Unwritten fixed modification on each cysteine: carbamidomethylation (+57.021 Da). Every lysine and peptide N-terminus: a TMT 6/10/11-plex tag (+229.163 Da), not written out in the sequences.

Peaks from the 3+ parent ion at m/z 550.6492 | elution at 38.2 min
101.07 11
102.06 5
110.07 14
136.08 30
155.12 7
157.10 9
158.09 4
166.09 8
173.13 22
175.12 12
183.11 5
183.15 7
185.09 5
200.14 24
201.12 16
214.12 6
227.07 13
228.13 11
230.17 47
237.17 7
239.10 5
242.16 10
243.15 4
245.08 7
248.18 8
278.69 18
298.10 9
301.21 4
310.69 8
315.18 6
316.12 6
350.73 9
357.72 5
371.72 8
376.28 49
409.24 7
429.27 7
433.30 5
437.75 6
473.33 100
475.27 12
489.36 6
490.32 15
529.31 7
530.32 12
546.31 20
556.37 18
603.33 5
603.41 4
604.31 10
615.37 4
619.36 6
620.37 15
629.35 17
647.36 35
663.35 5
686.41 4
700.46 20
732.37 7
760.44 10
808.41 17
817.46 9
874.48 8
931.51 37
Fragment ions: 376.28 -> y1 +K, 473.33 -> y2 +P, 237.17 -> y2++, 620.37 -> y3 +M(+15.99), 310.69 -> y3++, 475.27 -> b3 +GST, 546.31 -> b4 +A, 647.36 -> b5 +T, 760.44 -> b6 +L, 817.46 -> b7 +G, 874.48 -> b8 +G, 931.51 -> b9 +G, 556.37 -> y3-CH4SO, 278.69 -> y3-CH4SO++, 629.35 -> b5-H2O, 619.36 -> a5, 529.31 -> prec-CH4SO+++, 214.12 -> GGV internal, 228.13 -> LGG internal, 230.17 -> tag ion
Hits:
1. GSTATLGGGVM(+15.99)PK, 0.99
Formula: C65[13C]8H126N16[15N]2O22S
Calculated mass: 1648.9224 Da
Explained intensity: 52%
Backbone bonds with an ion: 10 of 12
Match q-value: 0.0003
Protein's organism: Oreochromis niloticus
Precursor neutral mass: 1648.926 Da
Residues whose order the peaks leave open: G1-T3
Probable co-eluting peptide: AQTYDLQESNVR (3+, m/z 551.62): 175.12 -> y1, 429.27 -> b2, 530.32 -> b3, 604.31 -> y5, 732.37 -> y6, 808.41 -> b5

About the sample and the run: Material from Oreochromis niloticus niloticus was analysed. The protease used was trypsin. These are HCD spectra acquired on Q Exactive.